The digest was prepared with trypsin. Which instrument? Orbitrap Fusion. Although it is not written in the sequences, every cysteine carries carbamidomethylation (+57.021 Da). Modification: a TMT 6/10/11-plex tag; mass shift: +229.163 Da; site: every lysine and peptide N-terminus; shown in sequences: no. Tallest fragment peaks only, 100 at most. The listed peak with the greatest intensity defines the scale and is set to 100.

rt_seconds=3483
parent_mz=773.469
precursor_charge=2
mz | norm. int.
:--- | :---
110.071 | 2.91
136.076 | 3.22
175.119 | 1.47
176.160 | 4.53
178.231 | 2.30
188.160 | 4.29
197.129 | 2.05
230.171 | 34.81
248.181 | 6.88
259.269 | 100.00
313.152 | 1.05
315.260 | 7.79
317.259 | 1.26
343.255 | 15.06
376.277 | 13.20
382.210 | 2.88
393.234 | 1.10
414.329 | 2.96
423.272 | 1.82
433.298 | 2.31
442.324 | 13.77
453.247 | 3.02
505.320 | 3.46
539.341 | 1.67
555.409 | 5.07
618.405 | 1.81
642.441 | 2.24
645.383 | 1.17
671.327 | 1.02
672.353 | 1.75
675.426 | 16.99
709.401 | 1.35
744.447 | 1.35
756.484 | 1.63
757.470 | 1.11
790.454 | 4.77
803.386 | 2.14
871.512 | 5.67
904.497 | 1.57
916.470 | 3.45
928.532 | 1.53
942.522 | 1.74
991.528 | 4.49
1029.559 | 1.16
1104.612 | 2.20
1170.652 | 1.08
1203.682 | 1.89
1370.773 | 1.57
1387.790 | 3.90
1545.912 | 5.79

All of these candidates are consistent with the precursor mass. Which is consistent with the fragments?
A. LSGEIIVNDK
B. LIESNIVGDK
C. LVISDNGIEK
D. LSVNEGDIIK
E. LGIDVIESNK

The answer is C. The b and y ion matches total 4 for A, 4 for B, 16 for C, 4 for D and 4 for E.

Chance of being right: 0.99
Matched peaks:
230.17 cleaved tag
315.26 a1
343.26 b1
376.28 y1
414.33 a2
442.32 b2
505.32 y2
555.41 b3
618.41 y3
642.44 b4
675.43 y4
757.47 b5
871.51 b6
904.50 y6
928.53 b7
991.53 y7
1104.61 y8
1170.65 b9
1203.68 y9